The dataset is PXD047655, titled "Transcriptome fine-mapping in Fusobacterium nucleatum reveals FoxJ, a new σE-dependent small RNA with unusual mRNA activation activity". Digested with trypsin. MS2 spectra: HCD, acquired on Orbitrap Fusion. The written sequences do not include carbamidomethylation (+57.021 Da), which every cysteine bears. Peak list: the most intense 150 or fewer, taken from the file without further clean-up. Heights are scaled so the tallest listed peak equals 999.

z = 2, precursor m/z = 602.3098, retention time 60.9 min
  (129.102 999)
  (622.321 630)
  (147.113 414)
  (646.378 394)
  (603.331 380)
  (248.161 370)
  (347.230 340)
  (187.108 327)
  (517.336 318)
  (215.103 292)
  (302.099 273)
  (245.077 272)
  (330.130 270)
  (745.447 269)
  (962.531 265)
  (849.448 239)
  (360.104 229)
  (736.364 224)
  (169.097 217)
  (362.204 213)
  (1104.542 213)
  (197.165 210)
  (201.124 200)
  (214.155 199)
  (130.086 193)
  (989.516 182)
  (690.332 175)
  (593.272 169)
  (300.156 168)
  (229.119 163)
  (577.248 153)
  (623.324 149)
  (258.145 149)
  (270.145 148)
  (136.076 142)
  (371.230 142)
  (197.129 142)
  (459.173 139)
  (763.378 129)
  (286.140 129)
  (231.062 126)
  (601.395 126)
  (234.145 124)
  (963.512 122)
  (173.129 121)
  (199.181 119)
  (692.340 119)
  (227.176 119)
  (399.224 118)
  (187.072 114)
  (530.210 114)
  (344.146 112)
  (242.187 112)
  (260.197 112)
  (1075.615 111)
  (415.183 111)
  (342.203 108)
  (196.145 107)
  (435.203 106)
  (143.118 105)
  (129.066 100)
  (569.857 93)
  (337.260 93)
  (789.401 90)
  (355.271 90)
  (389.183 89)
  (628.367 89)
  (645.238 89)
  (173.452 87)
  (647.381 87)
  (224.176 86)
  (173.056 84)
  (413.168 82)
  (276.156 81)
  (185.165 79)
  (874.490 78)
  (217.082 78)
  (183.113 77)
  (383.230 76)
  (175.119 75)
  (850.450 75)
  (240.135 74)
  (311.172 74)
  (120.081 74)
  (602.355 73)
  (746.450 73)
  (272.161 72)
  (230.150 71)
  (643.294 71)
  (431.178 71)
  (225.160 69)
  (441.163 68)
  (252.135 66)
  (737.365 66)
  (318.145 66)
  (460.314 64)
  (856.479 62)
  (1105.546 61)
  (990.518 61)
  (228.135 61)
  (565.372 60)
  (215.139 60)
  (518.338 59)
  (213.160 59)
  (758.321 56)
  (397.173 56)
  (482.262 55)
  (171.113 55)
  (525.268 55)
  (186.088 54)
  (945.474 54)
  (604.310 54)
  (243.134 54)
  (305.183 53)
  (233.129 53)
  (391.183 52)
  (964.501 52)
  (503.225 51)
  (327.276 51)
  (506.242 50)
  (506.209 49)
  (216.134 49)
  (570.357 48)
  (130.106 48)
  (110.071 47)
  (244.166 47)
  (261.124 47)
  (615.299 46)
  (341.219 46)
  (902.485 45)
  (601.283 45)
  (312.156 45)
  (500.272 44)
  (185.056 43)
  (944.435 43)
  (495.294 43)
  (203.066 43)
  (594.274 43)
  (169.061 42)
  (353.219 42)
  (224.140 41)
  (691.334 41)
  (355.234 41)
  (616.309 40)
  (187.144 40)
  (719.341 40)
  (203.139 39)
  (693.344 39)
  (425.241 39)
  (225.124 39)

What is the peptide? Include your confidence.
VDDEVEGIVTK (firm)

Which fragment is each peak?
y1-H2O = 129.102 | y1-NH3 = 130.086 | y1-H2O 13C = 130.106 | y1 = 147.113 | a2 = 187.108 | b2 = 215.103 | y2-H2O = 230.150 | y2 = 248.161 | internal VEG = 286.140 | internal EGI = 300.156 | b3 = 330.130 | internal DEV = 344.146 | y3 = 347.230 | internal DDE = 360.104 | internal GIVT = 371.230 | internal VEGI = 399.224 | internal EVEG = 415.183 | a4 = 431.178 | b4-H2O = 441.163 | b4 = 459.173 | y4 = 460.314 | y5 = 517.336 | y5 13C = 518.338 | y6-H2O = 628.367 | y6 = 646.378 | y6 13C = 647.381 | y7 = 745.447 | y7 13C = 746.450 | y8-H2O = 856.479 | y8 = 874.490 | y9 = 989.516 | y9 13C = 990.518 | y10 = 1104.542 | y10 13C = 1105.546
Probably co-isolated: KLILNPYGASK/2 at m/z 602.36, with y2 = 234.145 | b2 = 242.187 | y3 = 305.183 | b3 = 355.271 | y4 = 362.204 | y5 = 525.268 | y6 = 622.321 | y7 = 736.364 | y8 = 849.448 | y9 = 962.531 | y10 = 1075.615